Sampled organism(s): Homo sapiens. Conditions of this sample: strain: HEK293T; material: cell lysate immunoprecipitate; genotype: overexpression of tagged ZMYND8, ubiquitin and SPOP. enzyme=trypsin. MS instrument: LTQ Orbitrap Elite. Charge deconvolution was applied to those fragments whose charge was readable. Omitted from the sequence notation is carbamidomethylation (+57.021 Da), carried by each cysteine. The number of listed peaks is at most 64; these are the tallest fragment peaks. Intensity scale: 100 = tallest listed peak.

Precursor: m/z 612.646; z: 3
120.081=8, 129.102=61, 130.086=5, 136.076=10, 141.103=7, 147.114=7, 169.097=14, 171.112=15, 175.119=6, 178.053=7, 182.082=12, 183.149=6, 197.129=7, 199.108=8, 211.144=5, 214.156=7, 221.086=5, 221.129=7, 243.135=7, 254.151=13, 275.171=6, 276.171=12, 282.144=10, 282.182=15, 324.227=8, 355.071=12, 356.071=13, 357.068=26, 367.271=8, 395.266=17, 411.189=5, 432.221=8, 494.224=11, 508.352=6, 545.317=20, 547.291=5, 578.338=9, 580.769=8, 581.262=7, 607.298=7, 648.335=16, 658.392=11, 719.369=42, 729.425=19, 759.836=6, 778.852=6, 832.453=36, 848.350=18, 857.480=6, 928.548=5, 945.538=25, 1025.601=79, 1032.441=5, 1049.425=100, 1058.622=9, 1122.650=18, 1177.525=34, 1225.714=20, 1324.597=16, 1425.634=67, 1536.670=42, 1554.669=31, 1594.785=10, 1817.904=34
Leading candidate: QLEQDHDLQAILQER (75%)
Neutral mass: 1834.916 Da
Ions assigned: 175.119 y1 +R; 432.221 y3 +QE; 658.392 y5 +IL; 729.425 y6 +A; 857.480 y7 +Q; 1594.785 y13; 848.350 b7-H2O; 580.769 b10-H2O^2+; 581.262 b10-NH3^2+; 214.156 a2